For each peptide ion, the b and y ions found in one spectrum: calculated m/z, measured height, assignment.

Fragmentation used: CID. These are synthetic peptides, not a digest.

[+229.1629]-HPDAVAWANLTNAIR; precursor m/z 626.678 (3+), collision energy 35
> 539.288 999 "b8^2"
> 852.457 779 "b14^2"
> 652.851 699 "b10^2"
> 503.769 519 "b7^2"
> 410.729 509 "b6^2"
> 596.309 440 "b9^2"
> 795.915 440 "b13^2"
> 801.458 440 "y7"
> 574.331 430 "y5"
> 703.375 350 "b11^2"
> 820.451 260 "b6"
> 872.495 240 "y8"
> 375.211 200 "b5^2"
> 473.283 200 "y4"
> 614.844 180 "y11^2"
> 529.791 160 "y9^2"
> 325.677 150 "b4^2"
> 760.396 140 "b12^2"
> 687.415 130 "y6"
> 749.414 100 "b5"
> 1058.574 100 "y9"
> 288.203 90 "y2"
> 359.240 90 "y3"
> 565.309 60 "y10^2"
> 290.158 50 "b3^2"
> 367.229 30 "b1"
> 650.346 30 "b4"
> 1006.531 30 "b7"
> 1129.611 30 "y10"
> 401.233 20 "y7^2"
> 436.751 20 "y8^2"
> 579.309 20 "b3"
> 756.402 20 "y14^2"

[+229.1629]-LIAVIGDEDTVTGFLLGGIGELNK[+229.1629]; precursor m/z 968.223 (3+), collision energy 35
> 959.572 999 "y7"
> 789.467 824 "y5"
> 911.576 700 "b7"
> 1016.594 700 "y8"
> 902.551 474 "y6"
> 1355.762 400 "b11"
> 376.276 375 "y1"
> 732.445 375 "y4"
> 823.988 375 "y14^2"
> 739.528 350 "b5"
> 490.319 325 "y2"
> 626.444 275 "b4"
> 932.025 250 "y16^2"
> 796.549 200 "b6"
> 603.403 175 "y3"
> 874.511 175 "y15^2"
> 527.375 150 "b3"
> 695.419 125 "y11^2"
> 1129.678 125 "y9"
> 1446.852 125 "y12"
> 343.254 100 "b1"
> 1242.762 100 "y10"
> 1660.900 100 "b14"
> 1773.984 100 "b15"
> 774.453 75 "y13^2"
> 996.546 75 "y17^2"
> 1040.619 75 "b8"
> 1082.570 75 "y19^2"
> 1155.646 75 "b9"
> 1456.810 75 "b12"
> 456.338 50 "b2"
> 723.930 50 "y12^2"
> 1054.060 50 "y18^2"
> 1139.112 50 "y20^2"
> 1188.647 50 "y21^2"
> 1256.694 50 "b10"
> 1887.068 50 "b16"
> 451.779 25 "y6^2"
> 1224.165 25 "y22^2"
> 1280.707 25 "y23^2"

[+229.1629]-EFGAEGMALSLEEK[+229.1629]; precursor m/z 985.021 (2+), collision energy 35
> 805.919 999 "y13^2"
> 1206.660 954 "y9"
> 834.477 909 "y5"
> 763.382 674 "b5"
> 951.444 640 "b7"
> 1022.481 606 "b8"
> 634.340 573 "b4"
> 1018.598 573 "y7"
> 1135.566 561 "b9"
> 947.561 528 "y6"
> 1464.724 415 "b12"
> 506.281 382 "b2"
> 820.404 382 "b6"
> 1335.703 382 "y10"
> 563.303 370 "b3"
> 747.445 337 "y4"
> 1610.830 337 "y13"
> 505.318 314 "y2"
> 376.276 303 "y1"
> 1463.761 292 "y12"
> 1593.767 258 "b13"
> 1222.598 236 "b10"
> 359.213 202 "b1"
> 1149.639 123 "y8"
> 1406.740 123 "y11"
> 732.384 22 "y12^2"
> 703.874 11 "y11^2"

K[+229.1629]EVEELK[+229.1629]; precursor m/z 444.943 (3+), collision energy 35
> 479.276 999 "b6^2"
> 376.276 779 "y1"
> 422.734 539 "b5^2"
> 489.360 240 "y2"
> 423.760 230 "y5^2"
> 586.376 100 "b3"
> 309.705 90 "y3^2"
> 374.226 90 "y4^2"
> 487.308 80 "b2"
> 618.402 80 "y3"
> 715.419 70 "b4"
> 293.692 30 "b3^2"
> 488.282 30 "y6^2"
> 844.461 30 "b5"
> 245.184 20 "y2^2"

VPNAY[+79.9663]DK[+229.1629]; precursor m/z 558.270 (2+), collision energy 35
> 508.736 999 "y6^2"
> 734.332 210 "y3"
> 376.276 160 "y1"
> 460.210 140 "y5^2"
> 919.412 140 "y5"
> 491.303 130 "y2"
> 805.369 130 "y4"
> 740.265 70 "b6"
> 403.188 50 "y4^2"
> 625.238 50 "b5"
> 382.208 40 "b4"
> 311.171 30 "b3"
> 197.128 20 "b2"

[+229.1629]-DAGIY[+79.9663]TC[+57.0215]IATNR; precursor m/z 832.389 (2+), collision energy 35
> 1319.581 999 "y11"
> 345.197 899 "b1"
> 1248.544 589 "y10"
> 473.256 519 "b3"
> 586.340 430 "b4"
> 416.234 390 "b2"
> 461.247 350 "y4"
> 1203.532 340 "b8"
> 1078.439 320 "y8"
> 734.361 280 "y6"
> 1489.660 270 "b11"
> 1191.523 260 "y9"
> 1274.569 200 "b9"
> 574.331 160 "y5"
> 930.417 150 "b6"
> 1090.448 140 "b7"
> 660.294 130 "y11^2"
> 390.210 90 "y3"
> 289.162 80 "y2"
> 418.208 60 "y7^2"
> 1375.617 20 "b10"
> 596.265 10 "y9^2"
> 835.409 10 "y7"

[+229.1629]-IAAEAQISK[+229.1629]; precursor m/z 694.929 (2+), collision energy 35
> 1046.604 999 "y8"
> 614.371 929 "b4"
> 463.308 899 "y2"
> 775.488 849 "y5"
> 813.467 709 "b6"
> 376.276 609 "y1"
> 414.291 589 "b2"
> 685.408 549 "b5"
> 926.551 549 "b7"
> 343.254 539 "b1"
> 576.392 529 "y3"
> 975.567 509 "y7"
> 904.530 450 "y6"
> 485.328 410 "b3"
> 1013.583 230 "b8"
> 704.450 220 "y4"
> 488.287 50 "y7^2"
> 452.769 20 "y6^2"

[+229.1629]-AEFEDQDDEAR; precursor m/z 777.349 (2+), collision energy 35
> 821.388 999 "b5"
> 733.311 709 "y6"
> 1064.473 539 "b7"
> 1179.500 539 "b8"
> 490.226 410 "y4"
> 375.199 350 "y3"
> 1308.543 350 "b9"
> 706.361 240 "b4"
> 246.156 190 "y2"
> 1124.449 190 "y9"
> 430.250 170 "b2"
> 848.338 150 "y7"
> 577.318 100 "b3"
> 1253.492 100 "y10"
> 1379.580 100 "b10"
> 949.446 90 "b6"
> 301.207 80 "b1"
> 977.381 60 "y8"
> 605.253 30 "y5"

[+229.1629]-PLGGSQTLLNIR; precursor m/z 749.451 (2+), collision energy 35
> 1058.595 999 "y10"
> 983.572 500 "b8"
> 870.488 420 "b7"
> 628.414 390 "y5"
> 440.307 360 "b2"
> 1096.656 350 "b9"
> 1001.574 340 "y9"
> 1210.699 330 "b10"
> 1323.783 260 "b11"
> 1171.679 250 "y11"
> 497.328 230 "b3"
> 769.441 230 "b6"
> 554.350 200 "b4"
> 641.382 180 "b5"
> 944.552 160 "y8"
> 729.462 150 "y6"
> 515.330 110 "y4"
> 857.520 100 "y7"
> 402.246 60 "y3"
> 288.203 40 "y2"
> 327.223 20 "b1"

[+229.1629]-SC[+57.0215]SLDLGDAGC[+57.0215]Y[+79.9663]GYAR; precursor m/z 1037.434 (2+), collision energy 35
> 997.360 999 "y8"
> 792.376 480 "b5"
> 1077.508 430 "b8"
> 1282.492 260 "y11"
> 905.460 90 "b6"
> 1169.408 80 "y10"
> 926.323 60 "y7"
> 1148.546 50 "b9"
> 677.349 40 "b4"
> 962.481 40 "b7"
> 1397.519 40 "y12"
> 564.265 30 "b3"
> 1112.387 30 "y9"
> 477.233 20 "b2"
> 1205.567 20 "b10"
> 1899.749 20 "b15"
> 317.202 10 "b1"
> 869.301 10 "y6"
> 1365.598 10 "b11"
> 1510.603 10 "y13"